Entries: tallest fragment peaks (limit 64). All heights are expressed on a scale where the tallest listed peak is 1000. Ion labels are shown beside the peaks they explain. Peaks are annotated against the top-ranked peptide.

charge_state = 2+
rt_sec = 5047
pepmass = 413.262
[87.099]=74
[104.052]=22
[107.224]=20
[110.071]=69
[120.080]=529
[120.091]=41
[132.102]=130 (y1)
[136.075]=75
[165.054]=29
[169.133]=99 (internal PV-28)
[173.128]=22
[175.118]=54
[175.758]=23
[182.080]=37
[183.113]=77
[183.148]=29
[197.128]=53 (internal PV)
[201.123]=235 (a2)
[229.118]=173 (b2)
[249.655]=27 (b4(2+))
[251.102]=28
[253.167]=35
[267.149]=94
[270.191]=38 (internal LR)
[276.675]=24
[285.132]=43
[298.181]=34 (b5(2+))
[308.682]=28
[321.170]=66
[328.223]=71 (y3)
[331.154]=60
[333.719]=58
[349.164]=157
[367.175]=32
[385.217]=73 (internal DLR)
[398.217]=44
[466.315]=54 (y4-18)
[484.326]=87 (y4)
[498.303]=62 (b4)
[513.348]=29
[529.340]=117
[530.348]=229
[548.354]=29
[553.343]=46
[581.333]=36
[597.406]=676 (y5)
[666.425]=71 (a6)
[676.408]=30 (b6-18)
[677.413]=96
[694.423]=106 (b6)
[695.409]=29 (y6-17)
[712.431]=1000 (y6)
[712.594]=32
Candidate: IDLRPVL
Confidence in the match: high
Alternative assignments: n/a
Calculated mass: 824.5120 Da
Share of listed intensity explained: 56%
Backbone bonds with an ion: 6 of 6
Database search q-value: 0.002
Precursor neutral mass: 824.509 Da
Cleavage: one end was not made by the enzyme

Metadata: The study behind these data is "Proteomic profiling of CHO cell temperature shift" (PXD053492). organism=Cricetulus griseus. Sample conditions: strain: CHO-K1 (monoclonal antibody producing); material: cells; medium: SFM-II; treatment: temperature shift to 31 °C. The enzyme used for digestion was trypsin. The mass spectrometer used was Orbitrap Eclipse, with HCD as the fragmentation method.